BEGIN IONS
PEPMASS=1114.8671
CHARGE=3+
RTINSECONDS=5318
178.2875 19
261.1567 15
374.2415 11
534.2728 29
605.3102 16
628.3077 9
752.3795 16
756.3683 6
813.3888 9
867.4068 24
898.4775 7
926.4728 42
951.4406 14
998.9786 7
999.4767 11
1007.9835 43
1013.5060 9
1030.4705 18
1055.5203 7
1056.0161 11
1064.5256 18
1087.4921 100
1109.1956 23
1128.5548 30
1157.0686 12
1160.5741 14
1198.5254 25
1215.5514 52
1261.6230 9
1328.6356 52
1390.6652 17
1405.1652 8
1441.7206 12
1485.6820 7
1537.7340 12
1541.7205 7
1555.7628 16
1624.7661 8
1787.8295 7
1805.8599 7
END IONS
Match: LNREDQGISFTEFSYNLLQGYDFAC[Carbamidomethyl]LNK
Probability correct: 99%
Modified residues: carbamidomethylation on C25
Elemental formula: C149H220N38O48S
Calculated mass: 3341.5663 Da
Explained intensity: 97%
Taxon: Escherichia coli
Measured neutral mass: 3341.579 Da
Order not fixed by the main ion series: L1-D5, N27-K28
Interpreted peaks: 261.16 [y2], 374.24 [y3], 534.27 [y4], 605.31 [y5], 752.38 [y6], 867.41 [y7], 1030.47 [y8], 1087.49 [y9], 1215.55 [y10], 1328.64 [y11], 1441.72 [y12], 1555.76 [y13], 1805.86 [y15], 628.31 [b5], 756.37 [b6], 813.39 [b7], 926.47 [b8], 1013.51 [b9], 1160.57 [b10], 1261.62 [b11], 1390.67 [b12], 1537.73 [b13], 1624.77 [b14], 1787.83 [b15], 951.44 [b16^2+], 1007.98 [b17^2+], 1064.53 [b18^2+], 1128.55 [b19^2+], 1157.07 [b20^2+], 1405.17 [b24^2+], 1541.72 [b26^2+], 1198.53 [y10-NH3], 998.98 [b17-H2O^2+], 999.48 [b17-NH3^2+], 1055.52 [b18-H2O^2+], 1056.02 [b18-NH3^2+], 898.48 [a8], 1109.20 [prec-NH3^3+]

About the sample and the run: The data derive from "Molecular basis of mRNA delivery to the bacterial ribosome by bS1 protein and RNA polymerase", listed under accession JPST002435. The sample was prepared from Escherichia coli. Sample conditions: fraction: peptide SEC fraction 7. Proteins were proteolysed with trypsin. Recorded with HCD fragmentation (instrument: Orbitrap Fusion Lumos).